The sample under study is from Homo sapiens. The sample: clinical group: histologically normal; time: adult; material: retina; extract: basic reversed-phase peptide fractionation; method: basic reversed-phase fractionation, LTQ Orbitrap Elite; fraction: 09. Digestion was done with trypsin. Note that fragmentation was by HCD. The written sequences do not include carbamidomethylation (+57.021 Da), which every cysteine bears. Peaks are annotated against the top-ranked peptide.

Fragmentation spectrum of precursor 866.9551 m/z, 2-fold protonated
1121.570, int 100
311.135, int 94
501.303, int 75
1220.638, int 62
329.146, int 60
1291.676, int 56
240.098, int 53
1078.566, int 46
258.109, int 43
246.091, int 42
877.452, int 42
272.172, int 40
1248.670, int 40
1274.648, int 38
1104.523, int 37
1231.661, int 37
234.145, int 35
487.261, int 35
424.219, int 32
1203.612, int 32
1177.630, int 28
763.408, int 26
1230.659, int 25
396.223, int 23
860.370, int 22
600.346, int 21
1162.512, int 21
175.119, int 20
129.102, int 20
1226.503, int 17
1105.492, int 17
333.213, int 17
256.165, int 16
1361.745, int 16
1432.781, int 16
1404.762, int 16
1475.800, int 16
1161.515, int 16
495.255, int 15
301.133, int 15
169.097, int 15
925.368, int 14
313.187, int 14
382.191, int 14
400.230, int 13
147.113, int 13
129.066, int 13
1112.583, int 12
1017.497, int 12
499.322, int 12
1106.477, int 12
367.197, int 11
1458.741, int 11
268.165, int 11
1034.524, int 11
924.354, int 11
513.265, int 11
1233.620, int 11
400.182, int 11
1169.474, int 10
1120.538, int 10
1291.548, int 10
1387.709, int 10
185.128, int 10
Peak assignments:
y1: 175.12
y2: 272.17
y3: 400.23
y4: 487.26
y5: 600.35
y6: 763.41
y7: 877.45
y9: 1121.57
y10: 1220.64
y11: 1291.68
y12: 1404.76
y13: 1475.80
b2: 258.11
b3: 329.15
b5: 513.27
y10-NH3: 1203.61
y11-NH3: 1274.65
b2-H2O: 240.10
b3-H2O: 311.14
b4-H2O: 424.22
b5-H2O: 495.26
int(AL): 185.13
int(ALA): 256.17
int(QAL): 313.19
Candidate: EQALAVSR[Deamidated]NYLSQPR, secure
Elemental formula: C74H121N23O25; Calculated monoisotopic mass: 1731.8904 Da; Matched intensity: 52%; From protein: V-type proton ATPase subunit B, brain isoform (ATP6V1B2, P21281); Location: 30-44; Species: Homo sapiens; Order taken from the database: E1-Q2, S7-R8